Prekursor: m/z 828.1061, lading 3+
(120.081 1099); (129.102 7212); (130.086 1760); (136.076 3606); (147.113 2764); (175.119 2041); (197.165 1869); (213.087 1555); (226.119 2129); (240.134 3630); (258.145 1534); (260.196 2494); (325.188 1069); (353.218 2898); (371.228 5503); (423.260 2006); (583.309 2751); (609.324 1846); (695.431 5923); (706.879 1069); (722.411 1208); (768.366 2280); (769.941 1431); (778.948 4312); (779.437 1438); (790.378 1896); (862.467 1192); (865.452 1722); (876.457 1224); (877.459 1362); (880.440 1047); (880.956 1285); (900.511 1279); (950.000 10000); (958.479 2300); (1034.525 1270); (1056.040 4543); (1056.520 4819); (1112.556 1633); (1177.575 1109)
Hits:
1. KELPDPSQRPLGEPSAGLGEYLK picked at isotope +1 - fairly confident, 90%
Molecular formula: C110H177N29O36 | Calculated mass: 2480.2911 Da | Bond coverage: 9 of 22 | Species: Homo sapiens | Measured neutral mass: 2481.296 Da (M+1 peak) | Residues whose order the peaks leave open: K1-E2, P4-D5, P6-A16, G19-E20
Ion assignments:
y(1): 147.113
y(2): 260.196
y(3): 423.260
y(5): 609.324
y(6): 722.411
y(7): 779.437
y(18)++: 950.000
y(20)++: 1056.040
b(2): 258.145
b(3): 371.228
b(5): 583.309
y(1)-H2O: 129.102
y(1)-NH3: 130.086
y(14)-H2O++: 706.879
b(2)-H2O: 240.134
b(3)-H2O: 353.218
b(9)-NH3: 1034.525
int(PD): 213.087
imm Y: 136.076

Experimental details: Sampled organism(s): Homo sapiens. Sample conditions: clinical group: histologically normal; time: adult; material: ovary; extract: basic reversed-phase peptide fractionation; method: basic reversed-phase fractionation, LTQ Orbitrap Elite; fraction: 11. Proteolytic enzyme: trypsin. Fragmentation used: HCD.